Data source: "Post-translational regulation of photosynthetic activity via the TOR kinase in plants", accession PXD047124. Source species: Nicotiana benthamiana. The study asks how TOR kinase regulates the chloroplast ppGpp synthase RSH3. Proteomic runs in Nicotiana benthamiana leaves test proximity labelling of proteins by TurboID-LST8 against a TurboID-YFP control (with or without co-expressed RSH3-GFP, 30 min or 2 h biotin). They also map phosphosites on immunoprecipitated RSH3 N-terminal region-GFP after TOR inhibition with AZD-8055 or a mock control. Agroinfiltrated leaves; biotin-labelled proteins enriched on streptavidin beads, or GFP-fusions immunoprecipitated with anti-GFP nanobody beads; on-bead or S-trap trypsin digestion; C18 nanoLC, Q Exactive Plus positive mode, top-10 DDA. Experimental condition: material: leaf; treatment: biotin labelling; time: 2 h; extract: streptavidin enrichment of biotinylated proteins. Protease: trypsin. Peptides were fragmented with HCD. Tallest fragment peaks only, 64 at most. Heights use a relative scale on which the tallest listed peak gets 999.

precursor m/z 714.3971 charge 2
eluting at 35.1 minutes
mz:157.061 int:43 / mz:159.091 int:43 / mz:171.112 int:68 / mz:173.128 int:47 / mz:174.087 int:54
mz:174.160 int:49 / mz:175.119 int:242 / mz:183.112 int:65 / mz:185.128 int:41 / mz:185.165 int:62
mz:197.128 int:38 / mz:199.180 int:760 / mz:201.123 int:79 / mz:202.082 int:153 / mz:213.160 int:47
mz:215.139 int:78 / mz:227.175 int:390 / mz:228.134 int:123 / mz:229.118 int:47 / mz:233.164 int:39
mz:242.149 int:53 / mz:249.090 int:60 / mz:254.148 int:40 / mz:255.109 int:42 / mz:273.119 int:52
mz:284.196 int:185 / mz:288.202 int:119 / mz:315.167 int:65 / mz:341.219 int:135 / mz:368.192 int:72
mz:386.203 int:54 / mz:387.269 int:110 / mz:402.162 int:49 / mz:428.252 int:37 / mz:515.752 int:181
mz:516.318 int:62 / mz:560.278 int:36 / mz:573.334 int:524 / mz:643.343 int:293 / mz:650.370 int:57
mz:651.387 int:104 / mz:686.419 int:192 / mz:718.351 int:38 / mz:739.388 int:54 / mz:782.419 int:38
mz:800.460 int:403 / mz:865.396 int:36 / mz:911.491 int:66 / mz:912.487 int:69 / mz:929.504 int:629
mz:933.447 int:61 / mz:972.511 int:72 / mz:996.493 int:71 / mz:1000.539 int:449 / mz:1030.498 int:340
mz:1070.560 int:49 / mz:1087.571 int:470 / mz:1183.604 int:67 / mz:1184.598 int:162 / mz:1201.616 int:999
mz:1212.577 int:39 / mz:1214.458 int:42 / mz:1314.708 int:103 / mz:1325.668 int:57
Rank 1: ILNSAENLGEVLR 99%
Molecular formula: C61H106N18O21
Error: +1.2 ppm
Matched intensity: 75%
Residues the ladder does not order: none
Fragment annotation: y11+ at 1201.616, a2+ at 199.180, y8+ at 929.504, y5+ at 573.334, y10+ at 1087.571, y9+ at 1000.539, y7+ at 800.460, b2+ at 227.175, y1+ at 175.119, y6+ at 686.419, y11-NH3+ at 1184.598, internal NS at 202.082, b3+ at 341.219, internal LN at 228.134, y2+ at 288.202, y3+ at 387.269, y12+ at 1314.708, internal EV-CO at 201.123, b9+ at 912.487, internal LG at 171.112, y11-H2O+ at 1183.604, y8-H2O+ at 911.491, internal LNS at 315.167, y4+ at 516.318, internal VL-CO at 185.165, internal LNSA at 386.203, internal NS-CO at 174.087, internal NSA at 273.119, internal NSAE at 402.162, y10-NH3+ at 1070.560, internal VL at 213.160, internal EV at 229.118, internal NSA-H2O at 255.109, b4+ at 428.252